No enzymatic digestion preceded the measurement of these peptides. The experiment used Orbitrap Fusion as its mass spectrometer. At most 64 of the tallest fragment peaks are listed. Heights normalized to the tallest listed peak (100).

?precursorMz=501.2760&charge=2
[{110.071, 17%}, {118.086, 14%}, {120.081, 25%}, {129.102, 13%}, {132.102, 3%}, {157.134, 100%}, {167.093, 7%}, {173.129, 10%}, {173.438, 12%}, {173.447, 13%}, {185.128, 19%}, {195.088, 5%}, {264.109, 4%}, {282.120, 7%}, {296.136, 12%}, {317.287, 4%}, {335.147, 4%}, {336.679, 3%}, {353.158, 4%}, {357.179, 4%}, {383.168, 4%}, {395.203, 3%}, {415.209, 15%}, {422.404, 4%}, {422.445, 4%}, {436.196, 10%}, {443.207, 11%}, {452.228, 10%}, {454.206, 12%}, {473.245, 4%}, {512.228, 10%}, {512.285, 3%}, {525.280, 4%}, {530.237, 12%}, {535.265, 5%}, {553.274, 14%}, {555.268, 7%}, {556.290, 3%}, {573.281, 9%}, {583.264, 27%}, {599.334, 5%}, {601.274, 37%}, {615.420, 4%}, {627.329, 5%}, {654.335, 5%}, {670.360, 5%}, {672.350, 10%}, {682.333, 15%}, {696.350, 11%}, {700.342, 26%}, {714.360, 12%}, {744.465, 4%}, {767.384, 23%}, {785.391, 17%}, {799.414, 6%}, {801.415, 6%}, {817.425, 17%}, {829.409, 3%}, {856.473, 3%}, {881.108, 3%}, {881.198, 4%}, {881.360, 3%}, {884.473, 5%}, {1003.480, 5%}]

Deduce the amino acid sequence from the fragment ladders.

A precursor at m/z 501.2760 with charge 2+ means a neutral mass of 1000.537 Da.

y series | from C-terminus | start H2O + H+ (19.018):
y1 118.086: +99.068 = V
y? 512.285: +394.199 = an unresolved gap
y? 670.360: +158.075 = tentatively A + S, or G + T, order unknown
y? 817.425: +147.065 = F
Step from the last y ion to MH+: 184.12 = tentatively A + L/I, order unknown

b series, read from the N-terminus, beginning at a proton (1.007):
b2 185.128: +184.121 = tentatively A + L/I, order unknown
b? 627.329: +442.201 = an unresolved gap
b? 714.360: +87.031 = S
b? 785.391: +71.031 = A
b? 884.473: +99.082 = V
From the final b ion to the whole peptide (MH+ minus water): 99.06 = V

Between the cleavages of b 627.329 and y 512.285, by the precursor mass: 137.06 = H

What the steps support is {184.121}F{158.075}HSAVV; they leave the rest open.

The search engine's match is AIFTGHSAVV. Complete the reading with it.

AI accounts for the 184.121 gap (calc. 184.121).
TG accounts for the 158.075 gap (calc. 158.069).
Calculated mass 1000.534 Da; observed 1000.537 Da.

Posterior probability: 0.99
Fragment annotation: 118.086 is y1; 512.285 is y5; 670.360 is y7; 817.425 is y8; 185.128 is b2; 627.329 is b6; 714.360 is b7; 785.391 is b8; 884.473 is b9; 799.414 is y8-H2O; 696.350 is b7-H2O; 767.384 is b8-H2O; 157.134 is a2; 599.334 is a6; 856.473 is a9; 167.093 is int(GH-CO); 195.088 is int(GH); 264.109 is int(GHS-H2O); 282.120 is int(GHS); 296.136 is int(TGH); 353.158 is int(GHSA); 383.168 is int(TGHS); 395.203 is int(HSAV); 443.207 is int(FTGH); 110.071 is Imm-H; 120.081 is Imm-F